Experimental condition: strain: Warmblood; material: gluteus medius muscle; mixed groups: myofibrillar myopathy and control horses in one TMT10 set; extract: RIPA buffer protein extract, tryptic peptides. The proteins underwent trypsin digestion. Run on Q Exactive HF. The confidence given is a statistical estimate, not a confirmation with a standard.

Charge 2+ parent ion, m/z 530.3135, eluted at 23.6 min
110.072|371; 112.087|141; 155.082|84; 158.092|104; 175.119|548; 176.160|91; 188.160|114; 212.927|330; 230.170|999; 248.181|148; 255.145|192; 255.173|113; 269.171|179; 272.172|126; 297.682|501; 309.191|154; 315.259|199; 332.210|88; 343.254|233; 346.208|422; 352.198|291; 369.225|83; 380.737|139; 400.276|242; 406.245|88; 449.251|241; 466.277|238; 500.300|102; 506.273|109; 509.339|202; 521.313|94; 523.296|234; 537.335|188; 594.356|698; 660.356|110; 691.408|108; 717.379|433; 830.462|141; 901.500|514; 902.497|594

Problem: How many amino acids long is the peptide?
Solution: Number of residues: 8.

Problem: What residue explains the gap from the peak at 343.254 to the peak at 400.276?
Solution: The residue mass of glycine (G) is 57.021, which matches the gap of 57.022.

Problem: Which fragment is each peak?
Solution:
110.07  imm(H)
112.09  imm(R-NH3)
155.08  int. GP
158.09  y1-NH3
175.12  y1
230.17  tag ion
255.15  y2-NH3
272.17  y2
297.68  b4++
315.26  a1
343.25  b1
346.21  b5++
352.20  y3-NH3
369.23  y3
400.28  b2
449.25  y4-NH3
466.28  y4
506.27  y5-NH3
509.34  a3
521.31  prec-H2O++
523.30  y5
537.34  b3
594.36  b4
660.36  y6
691.41  b5
717.38  y7

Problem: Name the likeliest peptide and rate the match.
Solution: [+229.1629]-LGHGPPPR
P(correct): 0.99

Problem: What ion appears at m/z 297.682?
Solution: m/z 297.682 = b4++; the first 4 residues (LGHG), charge 2+.